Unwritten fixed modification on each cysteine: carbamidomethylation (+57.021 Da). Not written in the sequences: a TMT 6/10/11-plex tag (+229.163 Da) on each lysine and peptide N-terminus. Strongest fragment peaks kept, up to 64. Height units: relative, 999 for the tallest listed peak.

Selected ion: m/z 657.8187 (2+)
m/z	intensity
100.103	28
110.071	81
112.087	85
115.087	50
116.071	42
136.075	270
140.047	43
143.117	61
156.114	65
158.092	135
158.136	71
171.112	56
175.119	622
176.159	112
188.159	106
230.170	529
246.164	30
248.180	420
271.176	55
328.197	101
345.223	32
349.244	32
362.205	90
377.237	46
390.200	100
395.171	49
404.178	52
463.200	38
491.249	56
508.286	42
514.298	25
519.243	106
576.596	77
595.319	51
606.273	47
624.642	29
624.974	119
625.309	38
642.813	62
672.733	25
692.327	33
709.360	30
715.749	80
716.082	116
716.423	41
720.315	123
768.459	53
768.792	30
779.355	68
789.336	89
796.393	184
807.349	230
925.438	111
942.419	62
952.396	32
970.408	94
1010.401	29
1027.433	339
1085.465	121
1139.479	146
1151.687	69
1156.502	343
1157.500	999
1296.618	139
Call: CESNSYGIR [99%]
Mods: only the fixed ones; Elemental formula: C51[13C]4H88N15[15N]O19S; Calculated monoisotopic mass: 1313.6237 Da; Bonds covered: 8 of 8; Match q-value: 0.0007; Protein match: ShKT domain-containing protein (NEMVEDRAFT_v1g198760, A7RLA1); Position in protein: 419-427; Taxon: Nematostella vectensis; Measured neutral mass: 1313.623 Da
Interpreted peaks:
175.12,y1
230.17,whole tag
1027.43,b7
136.08,imm(Y)
807.35,b5
796.39,y7
158.09,y1-17
720.32,b4
925.44,y8
519.24,b2
328.20,y3-17
390.20,b1
970.41,b6
362.21,a1
789.34,b5-18
112.09,imm(R-17)
779.36,a5
942.42,a6
143.12,internal GI-28
171.11,internal GI
491.25,a2
271.18,y2-17
595.32,y5
606.27,b3
508.29,y4
952.40,b6-18
345.22,y3
709.36,y6
1010.40,b7-17

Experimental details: Biological source: Nematostella vectensis. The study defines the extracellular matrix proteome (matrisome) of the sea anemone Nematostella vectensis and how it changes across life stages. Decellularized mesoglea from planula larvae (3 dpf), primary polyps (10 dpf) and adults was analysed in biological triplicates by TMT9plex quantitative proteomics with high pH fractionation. Recorded for this sample: material: decellularized mesoglea (extracellular matrix). Proteolytic enzyme: trypsin. Data acquired on Q Exactive.